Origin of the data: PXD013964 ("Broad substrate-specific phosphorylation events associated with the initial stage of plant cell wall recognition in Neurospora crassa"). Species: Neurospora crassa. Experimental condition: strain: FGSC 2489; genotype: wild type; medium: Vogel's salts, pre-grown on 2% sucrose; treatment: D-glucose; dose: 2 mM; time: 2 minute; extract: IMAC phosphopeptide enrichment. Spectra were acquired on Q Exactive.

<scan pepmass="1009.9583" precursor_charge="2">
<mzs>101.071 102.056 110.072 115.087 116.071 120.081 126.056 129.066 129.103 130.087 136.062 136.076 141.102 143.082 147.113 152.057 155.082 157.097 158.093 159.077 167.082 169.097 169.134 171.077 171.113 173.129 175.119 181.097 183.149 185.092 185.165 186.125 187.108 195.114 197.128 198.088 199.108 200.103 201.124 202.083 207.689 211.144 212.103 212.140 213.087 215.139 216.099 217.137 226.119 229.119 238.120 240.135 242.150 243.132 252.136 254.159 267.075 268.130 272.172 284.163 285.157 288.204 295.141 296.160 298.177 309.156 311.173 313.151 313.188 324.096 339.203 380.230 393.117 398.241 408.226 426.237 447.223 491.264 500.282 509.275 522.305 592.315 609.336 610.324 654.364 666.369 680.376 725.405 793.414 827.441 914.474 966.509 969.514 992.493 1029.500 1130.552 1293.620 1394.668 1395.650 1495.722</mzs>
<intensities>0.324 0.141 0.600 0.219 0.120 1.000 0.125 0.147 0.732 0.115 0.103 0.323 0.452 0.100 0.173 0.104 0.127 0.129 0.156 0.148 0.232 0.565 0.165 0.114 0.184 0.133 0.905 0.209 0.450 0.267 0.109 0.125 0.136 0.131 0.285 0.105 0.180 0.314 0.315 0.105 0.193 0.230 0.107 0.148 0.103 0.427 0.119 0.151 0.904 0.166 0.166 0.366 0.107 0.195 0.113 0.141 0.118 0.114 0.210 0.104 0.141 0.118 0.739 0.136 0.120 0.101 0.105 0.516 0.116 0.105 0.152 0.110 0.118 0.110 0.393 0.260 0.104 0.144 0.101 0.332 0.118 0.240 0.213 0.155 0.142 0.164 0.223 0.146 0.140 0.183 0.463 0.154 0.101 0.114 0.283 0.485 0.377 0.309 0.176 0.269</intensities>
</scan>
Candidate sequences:
- S[+79.9663]VGSLTTYTDSFASSFIR: 85%
- SVGS[+79.9663]LTTYTDSFASSFIR: 10%
The doubt is over which residue is modified.
Chemical formula: C86H132N21O33P
Explained intensity: 37%
Backbone bonds with an ion: 14 of 17
Precursor neutral mass: 2017.902 Da
Stretches of unproven order: S1-V2, S4-L5, S15-F16
Peak identities (best match):
120.08  imm(F)
136.08  imm(Y)
158.09  y1-NH3
169.10  b2-H3PO4
175.12  y1
226.12  b3-H3PO4
267.08  b2
288.20  y2
313.15  b4-H3PO4
324.10  b3
393.12  b4-H2O
426.24  b5-H3PO4
522.31  y4
592.32  y5-NH3
609.34  y5
680.38  y6
827.44  y7
914.47  y8
1029.50  y9
1130.55  y10
1293.62  y11
1394.67  y12
1395.65  y12 13C
1495.72  y13